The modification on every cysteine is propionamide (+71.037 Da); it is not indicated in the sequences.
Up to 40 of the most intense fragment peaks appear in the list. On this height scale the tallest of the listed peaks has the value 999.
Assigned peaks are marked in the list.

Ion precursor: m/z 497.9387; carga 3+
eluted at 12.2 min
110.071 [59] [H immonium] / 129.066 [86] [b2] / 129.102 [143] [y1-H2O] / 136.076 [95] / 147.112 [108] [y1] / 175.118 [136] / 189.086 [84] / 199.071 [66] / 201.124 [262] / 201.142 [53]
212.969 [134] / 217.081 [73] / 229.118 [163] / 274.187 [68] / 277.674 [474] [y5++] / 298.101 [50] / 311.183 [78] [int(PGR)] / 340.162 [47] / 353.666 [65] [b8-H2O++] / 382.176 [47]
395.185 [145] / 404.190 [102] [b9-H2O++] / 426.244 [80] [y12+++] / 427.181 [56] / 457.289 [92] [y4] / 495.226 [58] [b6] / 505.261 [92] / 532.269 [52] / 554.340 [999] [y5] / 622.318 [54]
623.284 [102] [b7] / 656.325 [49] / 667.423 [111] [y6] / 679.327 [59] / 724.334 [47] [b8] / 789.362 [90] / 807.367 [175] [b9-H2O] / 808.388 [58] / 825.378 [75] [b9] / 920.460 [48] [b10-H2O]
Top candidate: GASAHAQTTLPGRPK 99%
Modifications: none
Chemical formula: C63H106N22O20
Theoretical neutral mass: 1490.7954 Da
Precursor mass error: -0.7 ppm
Protein match: Organic cation transporter-like protein 2 (SLC22A18, A0AAA9TLE3)
Position in protein: 239-253

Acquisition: The sample derives from Bos taurus. Proteins were cut into peptides with trypsin. Instrument for these spectra: Q Exactive HF.